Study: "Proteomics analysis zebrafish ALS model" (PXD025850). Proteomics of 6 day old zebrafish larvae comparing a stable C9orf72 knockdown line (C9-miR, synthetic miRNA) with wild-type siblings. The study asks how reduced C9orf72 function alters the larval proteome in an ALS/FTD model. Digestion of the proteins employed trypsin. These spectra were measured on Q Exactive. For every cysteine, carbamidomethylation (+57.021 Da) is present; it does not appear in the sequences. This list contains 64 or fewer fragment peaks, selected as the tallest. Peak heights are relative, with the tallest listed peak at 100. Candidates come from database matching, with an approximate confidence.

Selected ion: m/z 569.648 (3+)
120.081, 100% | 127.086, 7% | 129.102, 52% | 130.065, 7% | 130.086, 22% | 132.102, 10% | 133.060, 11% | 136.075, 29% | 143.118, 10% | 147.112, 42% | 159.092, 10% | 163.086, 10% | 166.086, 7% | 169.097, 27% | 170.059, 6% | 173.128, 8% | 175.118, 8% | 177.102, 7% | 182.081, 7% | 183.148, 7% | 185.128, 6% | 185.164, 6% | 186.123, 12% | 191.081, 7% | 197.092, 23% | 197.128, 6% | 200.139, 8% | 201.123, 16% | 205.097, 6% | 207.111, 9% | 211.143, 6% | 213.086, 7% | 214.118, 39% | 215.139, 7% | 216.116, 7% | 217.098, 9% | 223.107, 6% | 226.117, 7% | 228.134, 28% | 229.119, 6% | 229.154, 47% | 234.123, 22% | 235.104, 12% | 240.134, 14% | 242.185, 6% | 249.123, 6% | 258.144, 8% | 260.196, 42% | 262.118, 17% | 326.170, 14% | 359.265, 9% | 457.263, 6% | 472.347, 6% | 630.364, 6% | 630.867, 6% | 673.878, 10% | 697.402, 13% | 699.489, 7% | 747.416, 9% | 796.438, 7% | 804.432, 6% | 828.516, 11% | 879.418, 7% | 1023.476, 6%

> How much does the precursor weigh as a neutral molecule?
A neutral mass of 1705.922 Da follows from (m/z − 1.00728) × 3.

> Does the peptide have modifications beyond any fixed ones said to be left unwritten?
Nope.

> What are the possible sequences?
VNFSSTDKELNLVIK, 0.99

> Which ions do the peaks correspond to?
120.081 (Imm-F), 129.102 (y1-H2O), 130.086 (y1-NH3), 147.112 (y1), 186.123 (a2), 197.092 (b2-NH3), 214.118 (b2), 242.185 (y2-H2O), 260.196 (y2), 359.265 (y3), 472.347 (y4), 630.364 (y11²⁺), 630.867 (y11²⁺ M+1), 673.878 (y12²⁺), 747.416 (y13²⁺), 804.432 (y14²⁺), 828.516 (y7), 879.418 (b8)